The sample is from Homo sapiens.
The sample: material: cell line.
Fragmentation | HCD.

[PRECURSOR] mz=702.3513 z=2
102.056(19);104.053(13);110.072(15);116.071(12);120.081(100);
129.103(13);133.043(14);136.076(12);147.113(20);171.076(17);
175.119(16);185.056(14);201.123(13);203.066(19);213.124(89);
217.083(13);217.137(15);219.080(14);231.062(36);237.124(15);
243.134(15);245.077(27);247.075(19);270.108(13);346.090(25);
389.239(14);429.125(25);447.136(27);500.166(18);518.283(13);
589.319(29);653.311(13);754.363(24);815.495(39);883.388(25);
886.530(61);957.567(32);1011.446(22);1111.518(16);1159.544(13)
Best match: DDDTAALLAELEK [near certain, 99%]
PTMs: none
Elemental formula: C59H98N14O25
Calculated mass: 1402.6828 Da
Protein: Spliceosome-associated protein CWC15 homolog (CWC15, Q9P013)
Location: 123-135
Peak labels:
y8: 886.530
y7: 815.495
b2: 231.062
y9: 957.567
y5: 589.319
b4: 447.136
b4-H2O: 429.125
b3: 346.090
y1: 147.113
imm. E: 102.056
a2: 203.066
b5-H2O: 500.166
y3: 389.239
y4: 518.283
y1-H2O: 129.103